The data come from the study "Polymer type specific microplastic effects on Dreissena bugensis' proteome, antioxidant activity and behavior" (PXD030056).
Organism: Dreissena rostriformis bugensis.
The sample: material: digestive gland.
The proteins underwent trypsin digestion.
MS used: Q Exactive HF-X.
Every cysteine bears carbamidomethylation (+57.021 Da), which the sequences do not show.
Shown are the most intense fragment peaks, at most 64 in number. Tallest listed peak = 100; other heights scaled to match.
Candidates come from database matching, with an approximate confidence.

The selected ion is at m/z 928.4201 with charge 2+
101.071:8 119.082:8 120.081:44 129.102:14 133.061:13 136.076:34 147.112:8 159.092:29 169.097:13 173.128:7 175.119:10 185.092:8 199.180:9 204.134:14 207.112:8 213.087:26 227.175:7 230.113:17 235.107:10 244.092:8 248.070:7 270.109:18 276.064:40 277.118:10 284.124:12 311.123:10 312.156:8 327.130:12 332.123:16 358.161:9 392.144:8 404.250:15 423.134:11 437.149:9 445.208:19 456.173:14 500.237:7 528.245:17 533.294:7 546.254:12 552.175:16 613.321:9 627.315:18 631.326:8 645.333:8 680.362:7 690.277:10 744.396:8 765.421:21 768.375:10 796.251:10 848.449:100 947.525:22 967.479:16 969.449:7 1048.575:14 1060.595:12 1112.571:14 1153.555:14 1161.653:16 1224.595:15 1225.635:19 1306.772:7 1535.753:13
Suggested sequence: DCFEDELVPAFETVGK
Reliability: firm
Molecular formula: C82H122N18O29S | Calculated mass: 1854.8346 Da | Precursor mass error: -4.8 ppm | Explained intensity: 40% | Backbone bonds with an ion: 11 of 15 | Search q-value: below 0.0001 | Order not shown by the fragments: D1-C2, D5-E6, P9-A10, T13-V14
Peak annotations:
  848.45 y(8)
  120.08 F immonium
  276.06 b(2)
  947.53 y(9)
  445.21 PAFE internal
  552.18 b(4)
  404.25 y(4)
  204.13 y(2)
  129.10 y(1)-H2O
  546.25 PAFET internal
  1060.60 y(10)
  423.13 b(3)
  796.25 b(6)
  358.16 DEL internal
  437.15 CFE internal
  147.11 y(1)
  392.14 FED internal
  533.29 y(5)
  680.36 y(6)
  248.07 a(2)